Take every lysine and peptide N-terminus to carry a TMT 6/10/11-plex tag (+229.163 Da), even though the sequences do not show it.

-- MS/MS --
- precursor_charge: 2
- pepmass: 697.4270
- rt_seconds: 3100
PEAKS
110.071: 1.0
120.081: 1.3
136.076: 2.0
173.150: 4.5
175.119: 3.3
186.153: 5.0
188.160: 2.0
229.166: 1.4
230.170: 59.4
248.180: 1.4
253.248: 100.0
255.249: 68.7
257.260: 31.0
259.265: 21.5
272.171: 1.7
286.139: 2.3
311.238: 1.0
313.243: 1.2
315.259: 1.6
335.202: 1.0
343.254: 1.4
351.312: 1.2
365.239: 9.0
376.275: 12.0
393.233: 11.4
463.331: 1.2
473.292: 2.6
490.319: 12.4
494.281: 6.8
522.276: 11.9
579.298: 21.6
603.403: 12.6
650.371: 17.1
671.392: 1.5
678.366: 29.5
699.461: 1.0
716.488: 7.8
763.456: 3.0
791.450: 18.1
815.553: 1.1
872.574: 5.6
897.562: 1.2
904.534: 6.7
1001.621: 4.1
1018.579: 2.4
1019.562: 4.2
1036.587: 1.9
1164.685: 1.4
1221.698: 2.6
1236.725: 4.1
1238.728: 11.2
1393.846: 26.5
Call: YEGVILNK
Confidence: 99%
Runners-up: n/a
PTMs: only the fixed ones; Precursor mass error: +0.9 ppm; Cleavages seen: 7 of 7; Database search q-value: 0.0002; Precursor neutral mass: 1392.839 Da
Assignments: 136.076 [Imm-Y]; 230.170 [whole tag]; 286.139 [internal EGV]; 365.239 [a1]; 376.275 [y1]; 393.233 [b1]; 473.292 [y2-NH3]; 490.319 [y2]; 494.281 [a2]; 522.276 [b2]; 579.298 [b3]; 603.403 [y3]; 650.371 [a4]; 678.366 [b4]; 699.461 [y4-NH3]; 716.488 [y4]; 763.456 [a5]; 791.450 [b5]; 815.553 [y5]; 872.574 [y6]; 904.534 [b6]; 1001.621 [y7]; 1018.579 [b7]; 1393.846 [p]

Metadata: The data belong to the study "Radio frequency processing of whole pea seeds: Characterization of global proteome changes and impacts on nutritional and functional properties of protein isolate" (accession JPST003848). In terms of species, the sample is from Lathyrus oleraceus subsp. oleraceus. The sample: material: seed protein isolate. Protein cleavage by trypsin. MS used: Q Exactive.